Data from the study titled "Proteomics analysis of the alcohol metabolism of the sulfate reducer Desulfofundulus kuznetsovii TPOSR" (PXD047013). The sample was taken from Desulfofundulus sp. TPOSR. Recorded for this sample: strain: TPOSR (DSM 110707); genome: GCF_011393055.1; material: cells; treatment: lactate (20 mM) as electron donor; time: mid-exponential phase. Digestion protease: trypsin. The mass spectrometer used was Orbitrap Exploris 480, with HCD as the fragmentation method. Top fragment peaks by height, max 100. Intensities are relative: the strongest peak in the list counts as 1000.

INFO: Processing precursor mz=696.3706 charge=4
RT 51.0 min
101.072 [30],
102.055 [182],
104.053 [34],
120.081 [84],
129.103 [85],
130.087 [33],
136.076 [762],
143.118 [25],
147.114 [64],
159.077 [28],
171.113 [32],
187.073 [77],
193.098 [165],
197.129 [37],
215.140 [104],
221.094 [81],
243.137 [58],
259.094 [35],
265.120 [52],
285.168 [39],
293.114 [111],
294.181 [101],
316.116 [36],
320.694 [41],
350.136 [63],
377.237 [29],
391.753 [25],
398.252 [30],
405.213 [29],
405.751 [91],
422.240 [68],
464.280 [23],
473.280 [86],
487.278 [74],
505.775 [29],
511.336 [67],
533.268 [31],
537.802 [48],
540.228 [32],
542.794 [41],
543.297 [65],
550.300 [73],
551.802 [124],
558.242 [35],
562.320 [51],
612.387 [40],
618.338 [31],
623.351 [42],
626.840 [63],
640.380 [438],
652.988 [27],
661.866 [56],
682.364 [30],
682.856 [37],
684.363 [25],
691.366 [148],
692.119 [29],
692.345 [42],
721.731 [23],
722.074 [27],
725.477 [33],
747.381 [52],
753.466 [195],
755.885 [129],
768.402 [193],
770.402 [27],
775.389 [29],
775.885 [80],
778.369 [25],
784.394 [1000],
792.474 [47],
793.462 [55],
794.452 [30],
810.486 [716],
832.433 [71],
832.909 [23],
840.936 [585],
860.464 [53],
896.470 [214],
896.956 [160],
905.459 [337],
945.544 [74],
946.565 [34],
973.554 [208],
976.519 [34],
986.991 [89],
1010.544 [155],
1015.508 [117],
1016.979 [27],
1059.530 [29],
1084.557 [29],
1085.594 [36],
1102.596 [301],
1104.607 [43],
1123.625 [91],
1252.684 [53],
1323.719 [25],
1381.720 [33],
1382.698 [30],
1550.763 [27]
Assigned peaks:
  147.114 y1
  294.181 y2
  422.240 y3
  550.300 y4
  768.402 y6
  1010.544 y8
  505.775 y8(2+)
  1123.625 y9
  562.320 y9(2+)
  1252.684 y10
  626.840 y10(2+)
  1381.720 y11
  691.366 y11(2+)
  755.885 y12(2+)
  784.394 y13(2+)
  840.936 y14(2+)
  905.459 y15(2+)
  986.991 y16(2+)
  1015.508 y17(2+)
  285.168 b2
  398.252 b3
  511.336 b4
  640.380 b5
  320.694 b5(2+)
  753.466 b6
  377.237 b6(2+)
  810.486 b7
  405.751 b7(2+)
  973.554 b8
  487.278 b8(2+)
  1102.596 b9
  551.802 b9(2+)
  129.103 y1-H2O
  130.087 y1-NH3
  405.213 y3-NH3
  533.268 y4-NH3
  682.364 y11-H2O(2+)
  682.856 y11-NH3(2+)
  747.381 y12-NH3(2+)
  1550.763 y13-NH3
  775.389 y13-H2O(2+)
  775.885 y13-NH3(2+)
  832.433 y14-NH3(2+)
  896.956 y15-NH3(2+)
  623.351 b5-NH3
  792.474 b7-H2O
  793.462 b7-NH3
  542.794 b9-H2O(2+)
  101.072 a1
  612.387 a5
  692.119 precursor-NH3(4+)
  143.118 int. LG-CO
  159.077 int. GE-CO
  171.113 int. LG
  187.073 int. GE
  193.098 int. GY-CO
  215.140 int. LE-CO
  221.094 int. GY
  243.137 int. LE
  259.094 int. EE
  265.120 int. YE-CO
  293.114 int. YE
  316.116 int. GEE
  350.136 int. GYE
  102.055 immonium E
  120.081 immonium F
  136.076 immonium Y
Likeliest peptide: QRLLELGYELGEEELNKAFQQFK, probability 98%
Modified residues: none
Intensity explained: 86%
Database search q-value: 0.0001
Residues whose order the peaks leave open: Q1-R2, N16-K17, A18-F19